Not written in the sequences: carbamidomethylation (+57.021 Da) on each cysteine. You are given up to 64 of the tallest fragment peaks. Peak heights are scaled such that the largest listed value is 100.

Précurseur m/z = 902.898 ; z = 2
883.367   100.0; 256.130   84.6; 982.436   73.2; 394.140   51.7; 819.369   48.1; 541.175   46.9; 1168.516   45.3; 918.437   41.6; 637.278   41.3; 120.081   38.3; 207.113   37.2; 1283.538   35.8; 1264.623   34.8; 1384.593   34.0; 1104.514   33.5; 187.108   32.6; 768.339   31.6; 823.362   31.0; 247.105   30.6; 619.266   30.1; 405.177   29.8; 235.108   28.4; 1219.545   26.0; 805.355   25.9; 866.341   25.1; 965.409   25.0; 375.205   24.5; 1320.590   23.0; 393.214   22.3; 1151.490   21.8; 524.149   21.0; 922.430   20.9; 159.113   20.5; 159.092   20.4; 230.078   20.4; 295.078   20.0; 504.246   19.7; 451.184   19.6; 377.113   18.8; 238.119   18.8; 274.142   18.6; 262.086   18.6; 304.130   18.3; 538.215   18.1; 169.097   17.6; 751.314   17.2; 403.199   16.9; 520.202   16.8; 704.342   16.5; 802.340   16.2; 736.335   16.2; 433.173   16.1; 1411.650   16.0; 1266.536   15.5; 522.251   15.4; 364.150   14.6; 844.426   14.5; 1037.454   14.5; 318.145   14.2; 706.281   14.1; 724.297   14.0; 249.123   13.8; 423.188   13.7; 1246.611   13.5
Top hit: VSSFTDWVDKVM(ox)M(ox)NN - high
Mods: oxidation on M12 and oxidation on M13 | Calculated monoisotopic mass: 1803.7808 Da | Share of listed intensity explained: 86% | Bond coverage: 11 of 14 | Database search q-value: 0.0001 | Protein match: Elastase 3-like (ela3l, A2BGP5) | Residues: 255-269 | Species: Danio rerio | Order taken from the database: V1-S2, K10-V11
Annotation: 120.081: F immonium; 159.092: W immonium; 159.113: a2; 169.097: b2-H2O; 187.108: b2; 207.113: internal SF-CO; 230.078: y2-NH3; 235.108: internal SF; 247.105: y2; 249.123: internal FT; 256.130: b3-H2O; 262.086: internal M(ox)N; 274.142: b3; 295.078: internal M(ox)M(ox); 364.150: internal FTD; 375.205: internal KVM(ox); 377.113: y3-NH3; 394.140: y3; 403.199: b4-H2O; 423.188: internal SSFT; 451.184: internal SFTD; 504.246: b5-H2O; 522.251: b5; 524.149: y4-NH3; 541.175: y4; 619.266: b6-H2O; 637.278: b6; 704.342: y6-CH4SO; 751.314: y6-NH3; 768.339: y6; 805.355: b7-H2O; 819.369: y7-CH4SO; 823.362: b7; 866.341: y7-NH3; 883.367: y7; 918.437: y8-CH4SO; 922.430: b8; 965.409: y8-NH3; 982.436: y8; 1037.454: b9; 1104.514: y9-CH4SO; 1151.490: y9-NH3; 1168.516: y9; 1219.545: y10-CH4SO; 1246.611: b11-H2O; 1264.623: b11; 1283.538: y10; 1320.590: y11-CH4SO; 1384.593: y11; 1411.650: b12

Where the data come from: Sample from Danio rerio. Recorded for this sample: material: gastrointestinal tract. Protease: trypsin. Instrument = Q Exactive HF; fragmentation = HCD.